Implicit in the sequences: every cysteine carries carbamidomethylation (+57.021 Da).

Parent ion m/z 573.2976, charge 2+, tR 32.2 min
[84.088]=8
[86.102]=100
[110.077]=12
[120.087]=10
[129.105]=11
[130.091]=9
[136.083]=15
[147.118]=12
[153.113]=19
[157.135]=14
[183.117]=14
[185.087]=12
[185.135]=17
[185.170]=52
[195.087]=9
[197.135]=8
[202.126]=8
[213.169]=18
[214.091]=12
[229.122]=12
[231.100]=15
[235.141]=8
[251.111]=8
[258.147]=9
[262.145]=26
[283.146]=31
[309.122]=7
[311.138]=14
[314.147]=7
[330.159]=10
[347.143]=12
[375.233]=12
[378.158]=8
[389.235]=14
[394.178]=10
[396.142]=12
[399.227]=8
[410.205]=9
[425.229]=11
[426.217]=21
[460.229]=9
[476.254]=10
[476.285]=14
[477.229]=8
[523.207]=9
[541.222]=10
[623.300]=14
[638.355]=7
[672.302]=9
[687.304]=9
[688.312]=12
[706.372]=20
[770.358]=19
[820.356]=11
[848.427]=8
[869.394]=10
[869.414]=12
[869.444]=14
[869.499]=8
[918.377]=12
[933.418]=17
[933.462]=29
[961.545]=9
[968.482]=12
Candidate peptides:
  IVYFM[Oxidation]TIDK 99%
Elemental formula: C54H84N10O15S
Intensity explained: 22%
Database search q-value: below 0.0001
Species: Helicobacter pylori
Peak annotations: 185.17 -> a(2) | 262.15 -> y(2) | 770.36 -> y(6) | 213.17 -> b(2) | 933.42 -> y(7) | 476.29 -> y(4) | 623.30 -> y(5) | 147.12 -> y(1) | 375.23 -> y(3) | 129.11 -> y(1)-H2O | 130.09 -> y(1)-NH3

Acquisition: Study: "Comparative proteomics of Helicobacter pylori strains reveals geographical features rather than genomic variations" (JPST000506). Digestion protease: trypsin.